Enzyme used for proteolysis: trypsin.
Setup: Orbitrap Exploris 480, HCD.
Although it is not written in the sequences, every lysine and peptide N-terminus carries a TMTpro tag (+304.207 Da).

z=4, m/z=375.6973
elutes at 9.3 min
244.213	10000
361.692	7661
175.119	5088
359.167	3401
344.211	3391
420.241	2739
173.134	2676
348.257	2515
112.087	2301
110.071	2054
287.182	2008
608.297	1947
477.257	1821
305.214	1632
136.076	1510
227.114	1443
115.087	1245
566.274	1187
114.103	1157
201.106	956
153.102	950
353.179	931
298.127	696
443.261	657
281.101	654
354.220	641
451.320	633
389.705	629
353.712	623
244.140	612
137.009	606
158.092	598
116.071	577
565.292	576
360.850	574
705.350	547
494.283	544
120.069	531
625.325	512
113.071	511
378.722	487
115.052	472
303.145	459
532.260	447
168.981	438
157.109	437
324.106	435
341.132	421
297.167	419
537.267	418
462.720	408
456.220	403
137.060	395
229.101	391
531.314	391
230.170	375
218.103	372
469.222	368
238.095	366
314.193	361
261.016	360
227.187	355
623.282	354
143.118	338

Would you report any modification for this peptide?
No modifications to list.

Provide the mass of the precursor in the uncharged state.
Using (m/z − 1.00728) × 4, the mass is 1498.760 Da.

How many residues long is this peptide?
9 residues in total.

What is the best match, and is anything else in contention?
DSRDPMYRR (0.99)

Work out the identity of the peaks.
imm. R-NH3 = 112.09 | imm. Y = 136.08 | y1-H2O = 157.11 | y1-NH3 = 158.09 | y1 = 175.12 | cleaved tag = 305.21 | y2-NH3 = 314.19 | y5-NH3²⁺ = 353.18 | internal-SRD = 359.17 | y8³⁺ = 360.85 | y5²⁺ = 361.69 | b4²⁺ = 389.71 | b1 = 420.24 | internal-SRDP = 456.22 | y3-NH3 = 477.26 | y3 = 494.28 | y8-NH3²⁺ = 532.26 | y4-NH3 = 608.30 | y4 = 625.33 | y5-NH3 = 705.35

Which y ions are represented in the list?
y1, y3, y4, y5 and y8.

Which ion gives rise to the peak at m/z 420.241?
Assignment for m/z 420.241: b1, i.e. the first residue (D), charge 1+.

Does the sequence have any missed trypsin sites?
The enzyme failed to cut after R3 and R8, giving a count of 2.

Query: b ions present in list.
b1 and b4.